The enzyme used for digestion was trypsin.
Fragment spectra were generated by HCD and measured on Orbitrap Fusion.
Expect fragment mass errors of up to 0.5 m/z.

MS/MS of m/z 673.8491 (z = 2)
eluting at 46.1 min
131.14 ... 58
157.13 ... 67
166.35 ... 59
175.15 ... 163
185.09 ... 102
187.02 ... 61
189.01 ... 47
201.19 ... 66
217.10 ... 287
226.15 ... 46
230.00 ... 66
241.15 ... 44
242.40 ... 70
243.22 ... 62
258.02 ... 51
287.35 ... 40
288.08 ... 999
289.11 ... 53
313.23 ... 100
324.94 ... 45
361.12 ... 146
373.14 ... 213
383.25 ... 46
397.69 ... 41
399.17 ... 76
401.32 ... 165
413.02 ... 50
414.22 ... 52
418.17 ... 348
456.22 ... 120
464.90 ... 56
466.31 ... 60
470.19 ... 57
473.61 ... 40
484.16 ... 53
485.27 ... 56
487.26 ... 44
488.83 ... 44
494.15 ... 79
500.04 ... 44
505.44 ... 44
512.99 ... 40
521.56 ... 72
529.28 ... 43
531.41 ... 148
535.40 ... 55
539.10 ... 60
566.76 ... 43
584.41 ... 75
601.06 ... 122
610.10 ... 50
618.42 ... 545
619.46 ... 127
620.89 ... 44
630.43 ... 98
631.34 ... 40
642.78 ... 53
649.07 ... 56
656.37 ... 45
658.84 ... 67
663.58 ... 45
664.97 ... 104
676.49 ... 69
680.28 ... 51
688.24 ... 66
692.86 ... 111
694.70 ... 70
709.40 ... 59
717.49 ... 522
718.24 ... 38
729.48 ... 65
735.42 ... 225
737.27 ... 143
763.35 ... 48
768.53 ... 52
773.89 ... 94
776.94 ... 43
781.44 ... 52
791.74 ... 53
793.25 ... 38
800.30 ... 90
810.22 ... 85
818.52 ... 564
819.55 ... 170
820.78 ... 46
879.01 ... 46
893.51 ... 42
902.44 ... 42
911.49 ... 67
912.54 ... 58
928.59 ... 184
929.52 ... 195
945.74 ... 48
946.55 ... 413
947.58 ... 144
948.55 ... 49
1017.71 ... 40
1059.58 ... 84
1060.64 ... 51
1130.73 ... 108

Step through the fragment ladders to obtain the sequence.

Neutral mass 1345.684 Da (precursor m/z 673.8491, 2+).

Reading the y ions from the C-terminus, with water plus a proton (19.018) as the start:
y1 175.15: +156.13 = R
y? 361.12: +185.97 = a gap that could be W, or A + D, or E + G, or S + V
y? 418.17: +57.05 = G
y? 531.41: +113.24 = L/I
y? 618.42: +87.01 = S
y? 717.49: +99.07 = V
y? 818.52: +101.03 = T
y? 946.55: +128.03 = K/Q
y? 1059.58: +113.03 = L/I
y? 1130.73: +71.15 = A
Gap from the last y ion to MH+: 215.96 = a gap that could be D + T, or E + S

Starting from a proton (1.007), the b series reads from the N-terminus:
b2 217.10: +216.09 = a gap that could be D + T, or E + S
b3 288.08: +70.98 = A
b4 401.32: +113.24 = L/I
b5 529.28: +127.96 = K/Q
b6 630.43: +101.15 = T
b7 729.48: +99.05 = V
b9 929.52: +200.04 = a gap that could be A + E, or L/I + S, or T + V

Together the steps give [216.09]AL(K/Q)TVSLG[185.97]R, with each open stretch written as its mass. Read L as L or I.

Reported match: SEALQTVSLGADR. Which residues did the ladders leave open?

Gap 216.09 -> SE (216.075)
Gap 185.97 -> AD (186.064)
Calculated mass 1345.684 Da; observed 1345.684 Da.

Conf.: almost certain, 99%
Matched peaks: 288.08 = b3 | 818.52 = y8 | 618.42 = y6 | 717.49 = y7 | 946.55 = y9 | 418.17 = y4 | 217.10 = b2 | 373.14 = a4 | 929.52 = b9 | 928.59 = y9-H2O | 819.55 = y8 iso1 | 401.32 = b4 | 175.15 = y1 | 531.41 = y5 | 361.12 = y3 | 947.58 = y9 iso1 | 619.46 = y6 iso1 | 1130.73 = y11 | 664.97 = precursor-H2O(2+) | 630.43 = b6 | 1059.58 = y10 | 157.13 = y1-H2O | 911.49 = b9-H2O | 729.48 = b7 | 1060.64 = y10 iso1 | 383.25 = b4-H2O | 529.28 = b5 | 631.34 = b6 iso1